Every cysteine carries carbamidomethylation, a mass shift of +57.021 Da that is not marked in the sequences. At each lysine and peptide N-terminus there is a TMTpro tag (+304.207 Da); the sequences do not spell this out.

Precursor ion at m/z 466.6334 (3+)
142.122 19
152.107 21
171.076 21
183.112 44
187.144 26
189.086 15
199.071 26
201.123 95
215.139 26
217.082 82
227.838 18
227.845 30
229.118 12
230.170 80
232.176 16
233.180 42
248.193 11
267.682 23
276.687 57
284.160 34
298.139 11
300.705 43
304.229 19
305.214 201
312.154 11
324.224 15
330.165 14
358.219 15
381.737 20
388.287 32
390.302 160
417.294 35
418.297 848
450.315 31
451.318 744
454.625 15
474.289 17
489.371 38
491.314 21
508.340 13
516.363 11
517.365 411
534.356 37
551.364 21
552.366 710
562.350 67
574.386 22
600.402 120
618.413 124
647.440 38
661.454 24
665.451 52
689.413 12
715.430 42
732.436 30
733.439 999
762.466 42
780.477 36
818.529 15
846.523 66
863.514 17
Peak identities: 183.112 is internal VT-H2O | 187.144 is internal LT-CO | 189.086 is internal TD-CO | 199.071 is internal TD-H2O | 201.123 is internal VT | 215.139 is internal LT | 217.082 is internal TD | 229.118 is internal DL | 267.682 is y2-H2O²⁺ | 276.687 is y2²⁺ | 305.214 is tag ion | 312.154 is internal TDL-H2O | 324.224 is y3-H2O²⁺ | 330.165 is internal TDL | 381.737 is y4-H2O²⁺ | 390.302 is a1 | 418.297 is b1 | 451.318 is y1 | 489.371 is a2 | 517.365 is b2 | 534.356 is y2-H2O | 552.366 is y2 | 600.402 is b3-H2O | 618.413 is b3 | 647.440 is y3-H2O | 665.451 is y3 | 715.430 is b4-H2O | 733.439 is b4 | 762.466 is y4-H2O | 780.477 is y4 | 818.529 is a5 | 846.523 is b5 | 863.514 is y5-H2O
Rank 1: LVTDLTK
Certainty: 99%
Modified residues: only the fixed ones; Monoisotopic mass: 1396.8787 Da; Precursor mass error: -0.2 ppm; Bonds covered: 6 of 6; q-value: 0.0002

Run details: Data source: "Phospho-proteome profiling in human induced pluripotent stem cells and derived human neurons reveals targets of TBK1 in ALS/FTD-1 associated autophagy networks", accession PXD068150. The biological material was derived from Homo sapiens. Experimental condition: method: TMTpro 18-plex, Orbitrap HCD MS2. Digest: trypsin. Precursors were fragmented using HCD.